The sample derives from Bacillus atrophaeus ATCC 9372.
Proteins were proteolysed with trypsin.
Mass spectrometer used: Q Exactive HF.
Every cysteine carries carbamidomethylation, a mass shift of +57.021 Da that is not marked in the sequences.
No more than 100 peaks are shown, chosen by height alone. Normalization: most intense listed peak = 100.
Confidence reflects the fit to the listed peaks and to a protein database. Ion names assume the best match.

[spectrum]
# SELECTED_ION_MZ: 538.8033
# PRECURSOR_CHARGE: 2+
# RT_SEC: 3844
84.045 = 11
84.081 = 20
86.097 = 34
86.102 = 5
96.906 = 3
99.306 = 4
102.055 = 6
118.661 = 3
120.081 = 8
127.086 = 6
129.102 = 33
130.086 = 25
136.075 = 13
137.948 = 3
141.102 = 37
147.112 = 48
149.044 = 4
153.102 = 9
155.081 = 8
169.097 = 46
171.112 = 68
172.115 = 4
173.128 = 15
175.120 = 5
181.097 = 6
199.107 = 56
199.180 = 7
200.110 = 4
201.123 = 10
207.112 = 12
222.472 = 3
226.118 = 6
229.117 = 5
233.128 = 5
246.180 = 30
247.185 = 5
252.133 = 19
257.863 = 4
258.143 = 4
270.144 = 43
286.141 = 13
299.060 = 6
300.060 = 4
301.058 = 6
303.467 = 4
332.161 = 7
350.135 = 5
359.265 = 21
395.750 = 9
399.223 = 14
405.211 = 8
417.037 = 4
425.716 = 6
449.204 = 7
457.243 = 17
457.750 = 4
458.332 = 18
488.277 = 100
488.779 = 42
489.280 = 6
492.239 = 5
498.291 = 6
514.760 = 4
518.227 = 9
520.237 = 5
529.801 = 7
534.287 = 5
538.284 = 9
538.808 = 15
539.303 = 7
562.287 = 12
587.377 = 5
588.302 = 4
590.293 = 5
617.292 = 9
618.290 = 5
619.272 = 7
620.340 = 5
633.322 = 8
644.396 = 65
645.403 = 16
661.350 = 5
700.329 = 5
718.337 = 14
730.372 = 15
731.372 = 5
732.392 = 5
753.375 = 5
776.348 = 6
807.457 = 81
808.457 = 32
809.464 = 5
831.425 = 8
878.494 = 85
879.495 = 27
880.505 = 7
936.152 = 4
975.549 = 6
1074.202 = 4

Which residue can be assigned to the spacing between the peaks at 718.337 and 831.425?
The gap equals 113.088 and corresponds to leucine or isoleucine (L/I), which has a residue mass of 113.084.

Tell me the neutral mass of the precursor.
Evaluating 2 × (m/z − 1.00728) gives 1075.592 Da.

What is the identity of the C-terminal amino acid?
It is lysine (K).

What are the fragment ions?
147.112 y1, 246.180 y2, 359.265 y3, 458.332 y4, 587.377 y5, 644.396 y6, 807.457 y7, 878.494 y8, 975.549 y9, 488.277 y9 2+, 199.107 b2, 270.144 b3, 619.272 b6, 718.337 b7, 831.425 b8, 129.102 y1-H2O, 130.086 y1-NH3, 181.097 b2-H2O, 252.133 b3-H2O, 700.329 b7-H2O, 171.112 a2, 529.801 precursor-H2O 2+, 141.102 internal PA-CO, 169.097 internal PA, 201.123 internal EV-CO, 229.117 internal EV, 286.141 internal GEV, 332.161 internal PAY, 350.135 internal YGE, 399.223 internal GEVL, 449.204 internal YGEV, 617.292 internal PAYGEV, 84.045 E-H2O immonium, 84.081 K-NH3 immonium, 86.097 L/I immonium, 102.055 E immonium, 136.075 Y immonium, 172.115 a2 13C, 200.110 b2 13C, 247.185 y2 13C, 488.779 y9 2+ 13C, 489.280 y9 2+ 13C2, 618.290 internal PAYGEV 13C, 645.403 y6 13C, 808.457 y7 13C, 809.464 y7 13C2, 879.495 y8 13C, 880.505 y8 13C2

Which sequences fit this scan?
TPAYGEVLVK, 0.99

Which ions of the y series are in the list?
y1, y2, y3, y4, y5, y6, y7, y8 and y9.

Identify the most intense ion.
What appears at m/z 488.277 is y9 2+, namely the last 9 residues (PAYGEVLVK), charge 2+.